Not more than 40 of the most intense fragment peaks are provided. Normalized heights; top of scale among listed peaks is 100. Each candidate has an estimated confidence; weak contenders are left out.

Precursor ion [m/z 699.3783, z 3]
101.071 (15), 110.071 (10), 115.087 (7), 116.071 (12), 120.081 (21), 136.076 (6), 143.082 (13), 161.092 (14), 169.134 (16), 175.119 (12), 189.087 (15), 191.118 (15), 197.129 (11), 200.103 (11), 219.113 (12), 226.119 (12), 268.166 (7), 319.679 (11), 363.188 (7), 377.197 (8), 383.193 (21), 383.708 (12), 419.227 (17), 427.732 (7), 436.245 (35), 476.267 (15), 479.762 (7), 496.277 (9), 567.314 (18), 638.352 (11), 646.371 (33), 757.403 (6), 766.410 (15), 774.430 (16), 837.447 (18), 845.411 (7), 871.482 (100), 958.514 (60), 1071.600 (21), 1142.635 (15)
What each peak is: y1 +R = 175.119, y3 +AM = 377.197, y4 +V = 476.267, y6 +GI = 646.371, y7 +Q = 774.430, y8 +P = 871.482, y8++ = 436.245, y9 +S = 958.514, y9++ = 479.762, y10 +L = 1071.600, y11 +A = 1142.635, b2 +ST = 189.087, y7-NH3 = 757.403, y8-NH3++ = 427.732, a2 = 161.092, int. AA-CO = 115.087, int. AA = 143.082, int. PV-CO = 169.134, int. PV = 197.129, int. AQ = 200.103, int. PQ = 226.119, int. PVA = 268.166, int. PVAD = 383.193, int. PVADI = 496.277, int. PVADIA = 567.314, Q immonium = 101.071
Candidate: STPVADIAAQALSPQGIVAMR, 99%
Mods: none; Formula: C90H154N26O29S; Mass error: +1.7 ppm; Intensity explained: 74%; Termini: one end was not made by the enzyme; Residues whose order the peaks leave open: S1-T2, P3-Q10, G16-I17, A19-M20

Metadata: The enzyme used for digestion was trypsin. Acquired with HCD fragmentation.